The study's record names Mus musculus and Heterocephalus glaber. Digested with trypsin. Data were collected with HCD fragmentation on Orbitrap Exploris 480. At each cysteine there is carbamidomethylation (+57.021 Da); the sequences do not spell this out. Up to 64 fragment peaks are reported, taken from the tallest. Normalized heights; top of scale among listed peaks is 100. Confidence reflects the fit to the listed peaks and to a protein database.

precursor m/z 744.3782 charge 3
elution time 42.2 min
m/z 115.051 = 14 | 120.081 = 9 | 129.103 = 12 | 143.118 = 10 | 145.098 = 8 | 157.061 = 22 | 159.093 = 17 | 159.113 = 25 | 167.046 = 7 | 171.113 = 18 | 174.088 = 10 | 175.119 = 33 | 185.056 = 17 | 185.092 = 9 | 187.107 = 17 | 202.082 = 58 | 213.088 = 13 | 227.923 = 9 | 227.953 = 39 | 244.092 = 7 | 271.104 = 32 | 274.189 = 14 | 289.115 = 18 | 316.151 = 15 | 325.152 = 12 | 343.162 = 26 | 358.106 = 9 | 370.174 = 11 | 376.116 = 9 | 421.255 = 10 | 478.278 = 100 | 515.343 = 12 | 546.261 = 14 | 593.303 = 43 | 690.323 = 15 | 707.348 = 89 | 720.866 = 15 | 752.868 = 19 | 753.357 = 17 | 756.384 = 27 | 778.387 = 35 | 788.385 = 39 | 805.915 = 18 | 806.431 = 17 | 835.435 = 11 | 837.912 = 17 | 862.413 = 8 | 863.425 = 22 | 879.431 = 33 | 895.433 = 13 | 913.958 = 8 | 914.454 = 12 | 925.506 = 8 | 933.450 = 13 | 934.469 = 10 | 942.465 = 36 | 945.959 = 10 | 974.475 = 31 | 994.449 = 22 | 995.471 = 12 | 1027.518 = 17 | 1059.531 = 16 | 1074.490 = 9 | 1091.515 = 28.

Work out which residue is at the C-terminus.
R, arginine.

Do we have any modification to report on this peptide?
Yes, it bears oxidation on M15.

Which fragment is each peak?
- y1 +R, 175.119
- y4 +AIR, 515.343
- y13^2+, 752.868
- y14^2+ +A, 788.385
- y15^2+ +V, 837.912
- y16^2+ +D, 895.433
- y17^2+ +T, 945.959
- y18^2+ +G, 974.475
- y20^2+ +GL, 1059.531
- b2 +IG, 171.113
- y13-CH4SO^2+, 720.866
- y14-CH4SO^2+, 756.384
- y15-CH4SO^2+, 805.915
- y17-CH4SO^2+, 913.958
- y18-CH4SO^2+, 942.465
- y20-CH4SO^2+, 1027.518
- a2, 143.118
- y17-CH4SO^2+ M+1, 914.454

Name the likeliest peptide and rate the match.
IGLGTDVAGGYSYSM(+15.99)LDAIRR (very strong, 99%)
Likely interfering peptide: SNSVEMDWVLKHTGPNSPDTANDGFVR (4+), giving b2 202.082, y2 274.189, b3 289.115, y3 421.255, y4 478.278, y5 593.303, y6 707.348, y7 778.387, y8 879.431, y10 1091.515